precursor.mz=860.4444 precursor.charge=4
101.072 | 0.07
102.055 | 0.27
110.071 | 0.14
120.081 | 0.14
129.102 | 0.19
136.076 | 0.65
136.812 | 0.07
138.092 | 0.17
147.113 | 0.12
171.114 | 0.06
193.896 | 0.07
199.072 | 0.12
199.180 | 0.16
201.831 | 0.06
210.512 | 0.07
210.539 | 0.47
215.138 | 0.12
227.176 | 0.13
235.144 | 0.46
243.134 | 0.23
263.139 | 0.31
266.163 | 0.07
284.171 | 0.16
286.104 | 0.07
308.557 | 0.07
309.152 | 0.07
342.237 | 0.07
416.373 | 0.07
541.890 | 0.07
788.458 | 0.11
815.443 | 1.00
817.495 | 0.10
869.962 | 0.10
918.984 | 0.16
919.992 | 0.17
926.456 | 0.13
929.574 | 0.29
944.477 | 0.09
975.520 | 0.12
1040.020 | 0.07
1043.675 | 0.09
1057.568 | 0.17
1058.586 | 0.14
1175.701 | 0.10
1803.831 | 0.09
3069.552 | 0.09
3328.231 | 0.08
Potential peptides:
1) YVLNAEQIRHDVIDAVLESSELEPYSALHK (prob. 0.90)
Modified residues: none | Molecular formula: C153H240N40O50 | Monoisotopic mass: 3437.7467 Da | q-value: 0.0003 | Source protein: Glycine--tRNA ligase beta subunit (glyS, P54381) | Organism: Bacillus subtilis
Interpreted peaks:
101.072 imm(Q)
102.055 imm(E)
110.071 imm(H)
129.102 y1-18
136.076 imm(Y)
147.113 y1
171.114 internal-AV
215.138 internal-LE-28
235.144 a2
243.134 internal-LE
263.139 b2
266.163 y2-18
284.171 y2
815.443 y7
918.984 b16^2+
926.456 y8-18
944.477 y8
975.520 b17^2+
1057.568 y9

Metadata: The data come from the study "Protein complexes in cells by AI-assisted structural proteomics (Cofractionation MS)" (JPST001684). Organism(s): Bacillus subtilis subsp. subtilis str. 168. Experimental condition: strain: 168. Peptides were generated by digestion with trypsin. MS used: Q Exactive.